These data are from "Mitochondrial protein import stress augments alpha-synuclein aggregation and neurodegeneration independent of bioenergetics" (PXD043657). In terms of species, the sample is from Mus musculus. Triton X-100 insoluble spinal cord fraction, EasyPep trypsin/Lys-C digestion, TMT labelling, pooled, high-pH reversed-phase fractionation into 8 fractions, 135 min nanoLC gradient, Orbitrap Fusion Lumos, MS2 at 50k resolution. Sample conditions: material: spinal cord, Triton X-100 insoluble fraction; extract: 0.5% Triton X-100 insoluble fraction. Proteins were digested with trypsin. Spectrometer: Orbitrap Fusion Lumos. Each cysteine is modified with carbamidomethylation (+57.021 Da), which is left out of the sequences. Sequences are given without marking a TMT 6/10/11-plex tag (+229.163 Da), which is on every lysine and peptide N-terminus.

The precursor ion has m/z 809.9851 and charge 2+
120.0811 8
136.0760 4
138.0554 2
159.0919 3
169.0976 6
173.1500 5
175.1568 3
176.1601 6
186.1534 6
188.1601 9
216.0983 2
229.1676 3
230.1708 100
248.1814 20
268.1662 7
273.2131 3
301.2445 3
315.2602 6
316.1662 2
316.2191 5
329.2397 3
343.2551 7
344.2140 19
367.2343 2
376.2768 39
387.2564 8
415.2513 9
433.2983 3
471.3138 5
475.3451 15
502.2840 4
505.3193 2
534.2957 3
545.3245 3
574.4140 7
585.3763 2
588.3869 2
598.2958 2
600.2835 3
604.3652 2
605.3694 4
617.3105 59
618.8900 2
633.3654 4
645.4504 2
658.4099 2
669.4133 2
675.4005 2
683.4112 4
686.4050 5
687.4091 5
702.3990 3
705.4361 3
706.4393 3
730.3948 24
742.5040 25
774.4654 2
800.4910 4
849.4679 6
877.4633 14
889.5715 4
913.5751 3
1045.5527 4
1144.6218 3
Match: NASDLFPAVVK
Confidence: firm, 99%
Modified residues: only the fixed ones | Precursor mass error: +3.7 ppm | Observed mass: 1617.956 Da | Stretches of unproven order: none
Fragment matches:
376.2768  y1
475.3451  y2
574.4140  y3
645.4504  y4
742.5040  y5
889.5715  y6
344.2140  b1
415.2513  b2
502.2840  b3
617.3105  b4
730.3948  b5
877.4633  b6
1045.5527  b8
1144.6218  b9
600.2835  b4-NH3
316.2191  a1
387.2564  a2
702.3990  a5
849.4679  a6
169.0976  internal PA
268.1662  internal PAV
316.1662  internal FPA
367.2343  internal PAVV
120.0811  Imm-F
230.1708  cleaved tag